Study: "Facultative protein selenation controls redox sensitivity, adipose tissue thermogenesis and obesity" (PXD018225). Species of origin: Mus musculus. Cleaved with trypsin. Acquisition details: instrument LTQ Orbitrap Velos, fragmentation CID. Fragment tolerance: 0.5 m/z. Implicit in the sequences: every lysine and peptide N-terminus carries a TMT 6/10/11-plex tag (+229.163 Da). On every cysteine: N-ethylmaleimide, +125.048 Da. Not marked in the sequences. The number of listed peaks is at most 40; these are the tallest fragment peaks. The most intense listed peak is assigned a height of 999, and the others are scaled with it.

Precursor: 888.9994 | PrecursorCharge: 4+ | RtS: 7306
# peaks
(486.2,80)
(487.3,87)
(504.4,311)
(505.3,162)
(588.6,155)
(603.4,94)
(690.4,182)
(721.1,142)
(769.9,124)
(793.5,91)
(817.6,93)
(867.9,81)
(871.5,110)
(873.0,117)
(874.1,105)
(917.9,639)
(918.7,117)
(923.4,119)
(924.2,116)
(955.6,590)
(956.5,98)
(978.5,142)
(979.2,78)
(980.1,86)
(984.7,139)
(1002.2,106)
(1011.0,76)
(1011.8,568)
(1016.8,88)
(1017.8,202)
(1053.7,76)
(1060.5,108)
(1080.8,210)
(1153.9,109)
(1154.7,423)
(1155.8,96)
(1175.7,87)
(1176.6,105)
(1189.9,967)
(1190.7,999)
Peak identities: 487.3 (y2-NH3); 504.4 (y2); 588.6 (y8++); 603.4 (y3); 690.4 (y4); 923.4 (b13++); 1011.8 (b6-NH3); 1080.8 (b16++); 1175.7 (y8); 1189.9 (b18++)
First choice: AGLSLKDM[Oxidation]DLIDVNEAFAPQFLSVQK, probable, 90%
Mods: oxidation on M8; Calculated monoisotopic mass: 3551.9518 Da; Intensity explained: 34%; Cleavages seen: 6 of 25; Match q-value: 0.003; From protein: 3-ketoacyl-CoA thiolase, mitochondrial (Acaa2, Q8BWT1); Position in protein: 307-332; Taxon: Mus musculus; Measured neutral mass: 3551.968 Da